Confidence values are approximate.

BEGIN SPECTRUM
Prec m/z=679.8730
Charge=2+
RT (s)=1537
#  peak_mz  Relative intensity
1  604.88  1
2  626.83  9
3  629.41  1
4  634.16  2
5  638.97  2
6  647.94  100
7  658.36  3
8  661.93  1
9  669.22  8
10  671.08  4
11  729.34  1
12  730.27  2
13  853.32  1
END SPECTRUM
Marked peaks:
- precursor-H2O²⁺, 671.08
Likeliest peptide: [TMT6plex]-M[Oxidation]EATGTFK[TMT6plex], 0.60; something else, 0.40
Observed mass: 1357.731 Da

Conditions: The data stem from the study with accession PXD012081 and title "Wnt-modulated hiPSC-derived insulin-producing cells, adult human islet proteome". Species of origin: Homo sapiens. The sample: run type: fraction series; material: hiPSC-derived pancreatic endocrine cells and adult pancreatic islets (mixed in TMT pool); extract: basic pH reversed-phase peptide fraction. Protease: trypsin. How were the spectra acquired? On Orbitrap Fusion, using CID. Expect fragment mass errors of up to 0.5 m/z.